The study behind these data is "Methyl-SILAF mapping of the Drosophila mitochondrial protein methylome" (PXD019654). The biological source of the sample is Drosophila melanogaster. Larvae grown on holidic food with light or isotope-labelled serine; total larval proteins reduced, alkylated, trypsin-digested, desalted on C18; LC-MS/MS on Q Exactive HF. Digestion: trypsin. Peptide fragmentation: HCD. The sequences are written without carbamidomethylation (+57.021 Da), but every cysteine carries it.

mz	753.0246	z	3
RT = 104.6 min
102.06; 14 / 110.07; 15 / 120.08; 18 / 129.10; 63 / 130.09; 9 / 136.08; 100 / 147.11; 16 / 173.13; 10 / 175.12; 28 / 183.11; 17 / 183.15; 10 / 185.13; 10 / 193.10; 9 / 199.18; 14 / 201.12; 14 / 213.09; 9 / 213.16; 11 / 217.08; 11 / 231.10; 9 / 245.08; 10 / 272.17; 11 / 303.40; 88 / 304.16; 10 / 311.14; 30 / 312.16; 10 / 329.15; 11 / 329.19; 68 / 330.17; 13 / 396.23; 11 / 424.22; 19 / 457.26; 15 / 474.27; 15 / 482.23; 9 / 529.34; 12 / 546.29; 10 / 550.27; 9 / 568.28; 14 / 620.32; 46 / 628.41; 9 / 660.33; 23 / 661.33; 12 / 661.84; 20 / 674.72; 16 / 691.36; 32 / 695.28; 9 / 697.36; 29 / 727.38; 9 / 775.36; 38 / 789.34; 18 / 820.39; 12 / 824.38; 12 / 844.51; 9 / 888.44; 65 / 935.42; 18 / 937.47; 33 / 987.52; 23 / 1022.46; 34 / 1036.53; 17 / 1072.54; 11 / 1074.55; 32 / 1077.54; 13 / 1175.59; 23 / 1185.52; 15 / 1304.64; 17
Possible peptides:
1. LAPFSPSSADVYSDEAYQPGR (confidence 0.99)
Modifications: none | Formula: C100H145N25O35 | Backbone bonds with an ion: 10 of 20 | From protein: OCIA domain-containing protein 1 (asrij, Q9W1X9) | Position in protein: 137-157 | Taxon: Drosophila melanogaster | Peptide ends: one end was not made by the enzyme | Order not fixed by the main ion series: L1-A2, P3-V11, P19-G20
Peak labels:
Imm-E	102.06
Imm-F	120.08
Imm-Y	136.08
y1	175.12
b2	185.13
y3	329.19
y4	457.26
y5	620.32
y6	691.36
y7	820.39
y8	935.42
y9	1022.46
b11	1072.54
y10	1185.52
b13-H2O	1304.64